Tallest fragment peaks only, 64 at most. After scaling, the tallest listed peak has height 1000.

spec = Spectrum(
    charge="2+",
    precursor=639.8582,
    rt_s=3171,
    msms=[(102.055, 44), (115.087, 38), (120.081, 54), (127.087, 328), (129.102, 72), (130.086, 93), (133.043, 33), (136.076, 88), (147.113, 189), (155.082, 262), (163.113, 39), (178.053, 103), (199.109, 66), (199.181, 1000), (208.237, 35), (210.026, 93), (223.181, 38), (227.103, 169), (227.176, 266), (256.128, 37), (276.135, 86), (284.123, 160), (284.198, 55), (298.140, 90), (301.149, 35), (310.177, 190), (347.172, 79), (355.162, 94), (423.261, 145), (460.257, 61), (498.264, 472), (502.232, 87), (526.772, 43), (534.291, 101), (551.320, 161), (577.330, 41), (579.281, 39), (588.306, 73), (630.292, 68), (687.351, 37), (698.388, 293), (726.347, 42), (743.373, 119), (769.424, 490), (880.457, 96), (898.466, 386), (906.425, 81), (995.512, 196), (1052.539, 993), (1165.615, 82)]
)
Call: LLGPEAFQLYK - near certain, 99%
Theoretical neutral mass: 1277.7020 Da
Bond coverage: 9 of 10
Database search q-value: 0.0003
Marked peaks:
147.113  y1
310.177  y2
423.261  y3
551.320  y4
698.388  y5
769.424  y6
898.466  y7
995.512  y8
498.264  y8++
1052.539  y9
526.772  y9++
227.176  b2
284.198  b3
129.102  y1-H2O
130.086  y1-NH3
534.291  y4-NH3
880.457  y7-H2O
199.181  a2
127.087  int(GP-CO)
155.082  int(GP)
199.109  int(PE-CO)
227.103  int(PE)
276.135  int(FQ)
284.123  int(GPE)
298.140  int(PEA)
347.172  int(AFQ)
355.162  int(GPEA)
460.257  int(AFQL)
102.055  E immonium
120.081  F immonium
136.076  Y immonium

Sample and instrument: The peptides result from digestion with trypsin. The spectra come from Q Exactive, and fragmentation was by HCD.